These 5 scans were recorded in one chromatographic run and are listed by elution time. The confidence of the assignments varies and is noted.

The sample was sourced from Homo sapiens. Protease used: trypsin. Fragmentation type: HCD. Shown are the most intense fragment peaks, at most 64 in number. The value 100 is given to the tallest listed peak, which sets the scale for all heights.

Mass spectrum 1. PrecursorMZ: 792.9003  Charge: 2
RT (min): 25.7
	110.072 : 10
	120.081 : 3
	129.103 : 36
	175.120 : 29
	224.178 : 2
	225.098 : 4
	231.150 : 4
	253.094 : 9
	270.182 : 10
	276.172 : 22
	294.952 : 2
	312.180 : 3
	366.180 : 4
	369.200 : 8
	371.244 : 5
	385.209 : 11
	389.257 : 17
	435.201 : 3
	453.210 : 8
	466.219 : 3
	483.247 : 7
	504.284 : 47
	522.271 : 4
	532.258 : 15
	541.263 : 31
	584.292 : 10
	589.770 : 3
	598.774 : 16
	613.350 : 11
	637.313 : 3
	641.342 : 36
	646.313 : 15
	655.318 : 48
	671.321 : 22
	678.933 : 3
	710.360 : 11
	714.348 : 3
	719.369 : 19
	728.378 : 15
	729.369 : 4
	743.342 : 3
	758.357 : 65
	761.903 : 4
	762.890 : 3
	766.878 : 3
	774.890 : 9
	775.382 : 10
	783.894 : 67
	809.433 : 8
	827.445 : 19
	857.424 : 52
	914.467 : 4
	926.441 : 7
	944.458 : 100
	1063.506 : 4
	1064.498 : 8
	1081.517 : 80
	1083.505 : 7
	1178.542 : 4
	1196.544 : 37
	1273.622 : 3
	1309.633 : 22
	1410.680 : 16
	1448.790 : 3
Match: FKLDHSVSSTNGHR
Confidence in the match: very strong
PTMs: none; Mass error: +3.5 ppm; Backbone bonds with an ion: 13 of 13
Fragment assignments: 944.46 y9 | 1081.52 y10 | 783.89 prec-H2O²⁺ | 758.36 y7 | 857.42 y8 | 655.32 y12²⁺ | 504.28 b4 | 1196.54 y11 | 641.34 b5 | 541.26 y10²⁺ | 175.12 y1 | 671.32 y6 | 276.17 b2 | 1309.63 y12 | 827.45 b7 | 719.37 y13²⁺ | 389.26 b3 | 598.77 y11²⁺ | 1410.68 b13 | 728.38 b6 | 532.26 y10-H2O²⁺ | 646.31 y12-H2O²⁺ | 710.36 b6-H2O | 613.35 a5 | 584.29 y5 | 110.07 imm. H | 253.09 int DH | 453.21 int LDHS | 1064.50 y10-NH3 | 369.20 y3 | 809.43 b7-H2O | 926.44 y9-H2O | 483.25 y4 | 371.24 b3-H2O | 366.18 int LDH | 225.10 int HS | 914.47 b8 | 1178.54 y11-H2O | 1063.51 y10-H2O | 312.18 y2 | 120.08 imm. F | 637.31 b12²⁺ | 1273.62 b12 | 589.77 y11-H2O²⁺ | 466.22 y4-NH3

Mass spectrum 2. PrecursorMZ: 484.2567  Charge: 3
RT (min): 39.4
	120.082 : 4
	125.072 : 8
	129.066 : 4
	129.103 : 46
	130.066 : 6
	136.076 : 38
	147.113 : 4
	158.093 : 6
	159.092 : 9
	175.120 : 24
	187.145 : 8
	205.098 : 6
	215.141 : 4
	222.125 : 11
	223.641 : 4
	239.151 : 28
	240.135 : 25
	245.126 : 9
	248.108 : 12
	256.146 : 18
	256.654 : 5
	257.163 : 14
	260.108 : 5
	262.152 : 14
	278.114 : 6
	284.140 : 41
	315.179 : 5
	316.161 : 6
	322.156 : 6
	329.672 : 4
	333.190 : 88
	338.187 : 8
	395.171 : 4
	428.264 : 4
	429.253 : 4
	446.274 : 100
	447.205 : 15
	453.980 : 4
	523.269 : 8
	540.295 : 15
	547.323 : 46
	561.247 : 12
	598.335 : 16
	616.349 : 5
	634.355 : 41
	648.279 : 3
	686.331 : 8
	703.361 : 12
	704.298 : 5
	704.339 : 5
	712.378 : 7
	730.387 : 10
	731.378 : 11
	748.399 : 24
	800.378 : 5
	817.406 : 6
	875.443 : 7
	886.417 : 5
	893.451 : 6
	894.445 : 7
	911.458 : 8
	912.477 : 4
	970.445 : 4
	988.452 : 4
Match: KQPWYNSTLASR
Confidence in the match: very strong
PTMs: none; Mass error: +8.1 ppm; Backbone bonds with an ion: 9 of 11
Fragment assignments: 446.27 y4 | 333.19 y3 | 547.32 y5 | 634.36 y6 | 284.14 int PW | 136.08 imm. Y | 239.15 b2-H2O | 240.14 b2-NH3 | 175.12 y1 | 748.40 y7 | 256.15 int PW-CO | 540.30 b4 | 447.21 int PWY | 262.15 y2 | 257.16 b2 | 703.36 b5 | 561.25 int PWYN | 731.38 y7-NH3 | 730.39 y7-H2O | 245.13 y2-NH3 | 159.09 imm. W | 523.27 b4-NH3 | 911.46 y8 | 187.15 int TL-CO | 686.33 b5-NH3 | 158.09 y1-NH3 | 316.16 y3-NH3 | 893.45 y8-H2O | 278.11 int YN | 817.41 b6 | 616.35 y6-H2O | 800.38 b6-NH3 | 315.18 y3-H2O | 886.42 b7-H2O | 428.26 y4-H2O | 988.45 b8-NH3 | 215.14 int TL | 223.64 y4²⁺ | 648.28 int PWYNS

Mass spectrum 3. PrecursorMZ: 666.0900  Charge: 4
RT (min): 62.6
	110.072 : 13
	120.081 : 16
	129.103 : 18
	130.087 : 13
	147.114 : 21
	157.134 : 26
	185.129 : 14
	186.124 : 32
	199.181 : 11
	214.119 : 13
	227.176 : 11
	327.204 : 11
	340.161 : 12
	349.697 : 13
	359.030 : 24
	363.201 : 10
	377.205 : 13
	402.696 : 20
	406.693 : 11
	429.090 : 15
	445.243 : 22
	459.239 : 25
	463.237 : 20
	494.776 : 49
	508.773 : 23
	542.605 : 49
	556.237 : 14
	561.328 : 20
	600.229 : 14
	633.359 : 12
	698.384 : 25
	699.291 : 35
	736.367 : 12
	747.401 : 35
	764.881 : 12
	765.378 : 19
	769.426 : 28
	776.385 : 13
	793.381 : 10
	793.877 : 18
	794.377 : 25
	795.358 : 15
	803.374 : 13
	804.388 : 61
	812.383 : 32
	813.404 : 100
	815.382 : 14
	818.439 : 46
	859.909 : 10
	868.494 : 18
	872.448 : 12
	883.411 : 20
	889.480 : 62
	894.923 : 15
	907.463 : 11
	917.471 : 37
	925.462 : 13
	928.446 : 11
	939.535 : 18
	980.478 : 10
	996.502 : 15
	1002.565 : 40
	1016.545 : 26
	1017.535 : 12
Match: [Carbamyl]-N[Deamidated]VLLDPQLVPGGGASEMAVAHALTEK
Confidence in the match: weak
Competing matches: [Carbamyl]-NVLLDPQ[Deamidated]LVPGGGASEMAVAHALTEK (very weak); [Carbamyl]-NVLLDPQLVPGGGASEMAVAHALTEK selected as M+1 (very weak)
Fragment assignments (top candidate): 813.40 y17²⁺ | 542.61 y17³⁺ | 769.43 y7 | 698.38 y6 | 147.11 y1 | 561.33 y5 | 765.38 y16²⁺ 13C | 129.10 y1-H2O | 868.49 y8 | 939.54 y9 | 110.07 imm. H | 377.21 y3 | 130.09 y1-NH3 | 349.70 y6²⁺ | 340.16 int PGGGA | 764.88 y16²⁺ | 736.37 y15²⁺

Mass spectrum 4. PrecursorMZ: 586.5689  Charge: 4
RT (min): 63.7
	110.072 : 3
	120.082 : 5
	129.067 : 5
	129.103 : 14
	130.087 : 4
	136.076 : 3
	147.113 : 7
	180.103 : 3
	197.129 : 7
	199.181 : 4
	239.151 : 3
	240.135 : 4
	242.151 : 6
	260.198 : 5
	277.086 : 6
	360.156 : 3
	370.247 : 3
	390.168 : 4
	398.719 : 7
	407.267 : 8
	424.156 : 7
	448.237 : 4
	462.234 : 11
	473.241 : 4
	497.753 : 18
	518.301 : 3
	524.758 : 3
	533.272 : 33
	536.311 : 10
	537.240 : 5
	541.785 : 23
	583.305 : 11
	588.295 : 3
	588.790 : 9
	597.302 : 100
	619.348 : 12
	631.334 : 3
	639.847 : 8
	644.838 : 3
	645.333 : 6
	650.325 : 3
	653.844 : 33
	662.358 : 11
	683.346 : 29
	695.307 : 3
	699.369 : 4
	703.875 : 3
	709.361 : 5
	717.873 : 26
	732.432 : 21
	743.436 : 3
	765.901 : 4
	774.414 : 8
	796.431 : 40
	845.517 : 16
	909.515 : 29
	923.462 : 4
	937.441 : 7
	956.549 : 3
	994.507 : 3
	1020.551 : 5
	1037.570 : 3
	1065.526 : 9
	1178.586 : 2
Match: KQLEAESHAAQLQILM[Oxidation]EFLK
Confidence in the match: very strong
PTMs: oxidation on M16; Mass error: +6.9 ppm; Backbone bonds with an ion: 14 of 19
Fragment assignments: 597.30 b11²⁺ | 796.43 y6 | 653.84 b12²⁺ | 533.27 b10²⁺ | 683.35 y5 | 909.52 y7 | 717.87 b13²⁺ | 732.43 y6-CH4SO | 497.75 b9²⁺ | 845.52 y7-CH4SO | 129.10 y1-H2O | 619.35 y5-CH4SO | 462.23 b8²⁺ | 536.31 y4 | 588.79 b11-NH3²⁺ | 407.27 y3 | 774.41 b14²⁺ | 147.11 y1 | 398.72 y6²⁺ | 424.16 int M[Oxidation]EF | 645.33 b12-NH3²⁺ | 242.15 int QL | 277.09 int M[Oxidation]E | 260.20 y2 | 709.36 b13-NH3²⁺ | 1020.55 y8-NH3 | 120.08 imm. F | 537.24 int LM[Oxidation]EF | 130.09 y1-NH3 | 240.14 b2-NH3 | 923.46 b8 | 390.17 int LM[Oxidation]E | 699.37 b6 | 765.90 b14-NH3²⁺ | 110.07 imm. H | 239.15 b2-H2O | 644.84 b12-H2O²⁺ | 518.30 y4-H2O | 588.30 b11-H2O²⁺ | 994.51 b9 | 370.25 b3 | 1037.57 y8 | 524.76 b10-NH3²⁺

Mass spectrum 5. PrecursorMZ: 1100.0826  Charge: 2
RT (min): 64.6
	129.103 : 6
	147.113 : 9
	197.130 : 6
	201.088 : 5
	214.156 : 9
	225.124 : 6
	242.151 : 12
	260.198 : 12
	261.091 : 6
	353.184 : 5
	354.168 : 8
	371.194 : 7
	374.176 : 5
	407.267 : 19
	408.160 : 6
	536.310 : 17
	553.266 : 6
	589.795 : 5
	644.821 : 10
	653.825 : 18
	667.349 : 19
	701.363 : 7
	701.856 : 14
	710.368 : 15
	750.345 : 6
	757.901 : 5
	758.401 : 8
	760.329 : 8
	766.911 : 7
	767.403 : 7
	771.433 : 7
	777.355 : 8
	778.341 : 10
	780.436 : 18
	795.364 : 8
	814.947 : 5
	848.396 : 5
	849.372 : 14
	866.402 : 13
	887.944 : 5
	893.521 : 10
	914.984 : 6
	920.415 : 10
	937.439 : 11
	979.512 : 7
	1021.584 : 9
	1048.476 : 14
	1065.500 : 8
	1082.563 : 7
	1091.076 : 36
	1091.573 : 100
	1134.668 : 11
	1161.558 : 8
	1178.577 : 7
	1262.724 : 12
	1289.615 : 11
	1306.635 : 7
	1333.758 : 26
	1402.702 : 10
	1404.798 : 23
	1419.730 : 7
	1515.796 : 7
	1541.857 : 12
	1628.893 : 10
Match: QLEAESHAAQLQILMEFLK
Confidence in the match: very strong
PTMs: none; Mass error: +4.6 ppm; Backbone bonds with an ion: 16 of 18
Fragment assignments: 1091.57 prec-NH3²⁺ | 1091.08 prec-H2O²⁺ | 1333.76 y11 | 1404.80 y12 | 667.35 y5 | 407.27 y3 | 780.44 y6 | 653.83 b12²⁺ | 536.31 y4 | 710.37 b13²⁺ | 849.37 b8-NH3 | 701.86 b13-NH3²⁺ | 1048.48 b10-NH3 | 866.40 b8 | 242.15 b2 | 1541.86 y13 | 260.20 y2 | 1262.72 y10 | 1134.67 y9 | 1289.62 b12-NH3 | 937.44 b9 | 1628.89 y14 | 644.82 b12-H2O²⁺ | 1402.70 b13-NH3 | 893.52 y7 | 778.34 b7-NH3 | 920.42 b9-NH3 | 1021.58 y8 | 147.11 y1 | 214.16 a2 | 777.36 b7-H2O | 1161.56 b11-NH3 | 1065.50 b10 | 354.17 b3-NH3 | 795.36 b7 | 758.40 b14-NH3²⁺ | 371.19 b3 | 766.91 b14²⁺ | 771.43 y13²⁺ | 1306.64 b12 | 701.36 b13-H2O²⁺ | 1178.58 b11 | 1419.73 b13 | 979.51 y17²⁺ | 1515.80 b14-NH3 | 553.27 b5-H2O | 261.09 int ME | 408.16 int MEF | 129.10 y1-H2O | 225.12 b2-NH3 | 914.98 y16²⁺ | 201.09 int EA | 848.40 b8-H2O | 887.94 b16-H2O²⁺ | 353.18 b3-H2O | 814.95 y14²⁺ | 374.18 int LME | 757.90 b14-H2O²⁺ | 589.80 b11²⁺